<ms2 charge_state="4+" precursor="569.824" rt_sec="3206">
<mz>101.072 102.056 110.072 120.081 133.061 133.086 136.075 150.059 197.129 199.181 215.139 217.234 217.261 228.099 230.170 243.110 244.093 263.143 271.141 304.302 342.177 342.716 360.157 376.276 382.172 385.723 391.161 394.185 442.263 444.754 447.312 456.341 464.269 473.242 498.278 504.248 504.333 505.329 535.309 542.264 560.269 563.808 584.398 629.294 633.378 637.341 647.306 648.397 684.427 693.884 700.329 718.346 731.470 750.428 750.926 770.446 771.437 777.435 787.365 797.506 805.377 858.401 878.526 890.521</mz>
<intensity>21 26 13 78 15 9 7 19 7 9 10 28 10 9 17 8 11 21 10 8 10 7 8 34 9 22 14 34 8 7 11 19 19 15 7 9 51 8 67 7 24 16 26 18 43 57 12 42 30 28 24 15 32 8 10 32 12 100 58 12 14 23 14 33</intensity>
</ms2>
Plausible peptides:
#1 [TMT6plex]-AYALELLFDQLHEGAK[TMT6plex], probability 99%
Molecular formula: C100[13C]8H168N22[15N]2O29
Bonds covered: 13 of 15
Protein match: Protein-L-isoaspartate(D-aspartate) O-methyltransferase (Pcmt1, P22062)
Position in protein: 66-81
Neutral mass: 2275.267 Da
Interpreted peaks:
imm(Q)	101.07
imm(E)	102.06
imm(H)	110.07
imm(F)	120.08
imm(Y)	136.08
tag ion	230.17
DQ internal	244.09
y1	376.28
y5(2+)	385.72
FDQ internal	391.16
y6(2+)	442.26
y2	447.31
b2	464.27
LFDQ internal	504.25
y3	504.33
b3	535.31
y8(2+)	563.81
y4	633.38
y9(2+)	637.34
b4	648.40
y10(2+)	693.88
y11(2+)	750.43
y11(2+)+i	750.93
b5	777.44
b6	890.52

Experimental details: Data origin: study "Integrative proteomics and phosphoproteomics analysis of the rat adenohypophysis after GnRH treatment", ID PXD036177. The specimen is from Rattus norvegicus. Experimental condition: material: adenohypophysis; multiplexed conditions: negative control and GnRH (gonadorelin) treated. The protease here was trypsin. Instrument: Q Exactive HF, HCD.